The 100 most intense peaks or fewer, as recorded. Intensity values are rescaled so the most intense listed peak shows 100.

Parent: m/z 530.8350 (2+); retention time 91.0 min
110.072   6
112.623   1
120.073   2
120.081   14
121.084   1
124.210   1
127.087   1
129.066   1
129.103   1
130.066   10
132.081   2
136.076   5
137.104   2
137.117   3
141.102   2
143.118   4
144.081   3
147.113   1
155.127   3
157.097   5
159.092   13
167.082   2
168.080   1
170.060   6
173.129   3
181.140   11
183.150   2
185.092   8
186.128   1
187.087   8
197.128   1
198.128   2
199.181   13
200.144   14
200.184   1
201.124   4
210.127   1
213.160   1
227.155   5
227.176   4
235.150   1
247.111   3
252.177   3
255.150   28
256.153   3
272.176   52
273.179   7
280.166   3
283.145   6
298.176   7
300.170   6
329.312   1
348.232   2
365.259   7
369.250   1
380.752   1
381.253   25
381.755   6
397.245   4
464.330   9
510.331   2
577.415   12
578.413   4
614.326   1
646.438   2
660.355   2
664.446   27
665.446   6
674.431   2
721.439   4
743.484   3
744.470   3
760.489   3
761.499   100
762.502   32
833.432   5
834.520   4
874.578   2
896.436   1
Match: WLPSLVLAR(+6)
Confidence: 99%
Elemental formula: C45[13C]6H83N13O11 | Explained intensity: 66% | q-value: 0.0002 | Species: Homo sapiens | Order not shown by the fragments: none
Fragment annotation:
157.097 internal PS-CO
159.092 imm W
167.082 internal PS-H2O
173.129 internal SL-CO
181.140 y1
185.092 internal PS
201.124 internal SL
213.160 internal LV
235.150 y2-NH3
252.177 y2
272.176 a2
273.179 a2 iso1
280.166 internal LPS-H2O
298.176 internal LPS
300.170 b2
348.232 y3-NH3
365.259 y3
381.253 y7++
381.755 y7++ iso1
397.245 internal PSLV
464.330 y4
510.331 internal PSLVL
577.415 y5
646.438 y6-H2O
664.446 y6
665.446 y6 iso1
743.484 y7-H2O
744.470 y7-NH3
761.499 y7
762.502 y7 iso1
874.578 y8

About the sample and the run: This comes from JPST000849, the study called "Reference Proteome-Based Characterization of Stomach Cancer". Sample origin: Homo sapiens. Conditions of this sample: strain: SNU-1; material: cells; health: stomach cancer; fraction: fraction 7. Protease for the digest: trypsin. MS2 spectra: HCD, acquired on Q Exactive.